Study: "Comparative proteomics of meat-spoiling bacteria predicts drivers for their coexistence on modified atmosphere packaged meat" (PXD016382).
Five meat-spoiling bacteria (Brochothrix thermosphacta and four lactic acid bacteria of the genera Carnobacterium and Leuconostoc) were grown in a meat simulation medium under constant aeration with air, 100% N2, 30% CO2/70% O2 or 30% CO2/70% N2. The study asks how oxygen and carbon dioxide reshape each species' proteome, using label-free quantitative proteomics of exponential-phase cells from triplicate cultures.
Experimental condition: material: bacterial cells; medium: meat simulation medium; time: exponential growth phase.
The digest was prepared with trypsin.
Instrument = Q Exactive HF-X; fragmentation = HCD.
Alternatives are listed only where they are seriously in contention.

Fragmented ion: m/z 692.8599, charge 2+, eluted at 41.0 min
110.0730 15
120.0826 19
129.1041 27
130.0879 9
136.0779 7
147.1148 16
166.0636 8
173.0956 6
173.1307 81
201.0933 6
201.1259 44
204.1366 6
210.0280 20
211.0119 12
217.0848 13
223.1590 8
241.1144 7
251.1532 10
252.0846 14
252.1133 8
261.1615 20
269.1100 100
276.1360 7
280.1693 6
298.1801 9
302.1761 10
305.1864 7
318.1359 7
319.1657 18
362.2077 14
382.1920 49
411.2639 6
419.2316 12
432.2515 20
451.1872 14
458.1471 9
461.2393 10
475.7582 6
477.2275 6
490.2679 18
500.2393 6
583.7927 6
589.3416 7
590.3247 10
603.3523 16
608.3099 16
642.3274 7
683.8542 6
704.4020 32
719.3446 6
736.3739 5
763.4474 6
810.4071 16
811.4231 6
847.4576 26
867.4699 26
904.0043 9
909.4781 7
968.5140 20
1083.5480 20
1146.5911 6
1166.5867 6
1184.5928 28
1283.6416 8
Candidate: SLTDTYTLANGTK [99%]
Calculated mass: 1383.6882 Da
Intensity explained: 42%
Backbone bonds with an ion: 10 of 12
Neutral mass: 1383.705 Da
Fragment annotation:
129.10	y1-H2O
130.09	y1-NH3
136.08	immonium Y
147.11	y1
173.13	a2
201.13	b2
302.18	b3
305.19	y3
318.14	int TDT
419.23	y4
475.76	y9-H2O++
490.27	y5
500.24	b5-H2O
583.79	y11-H2O++
603.35	y6
683.85	precursor-H2O++
704.40	y7
867.47	y8
968.51	y9
1083.55	y10
1166.59	y11-H2O
1184.59	y11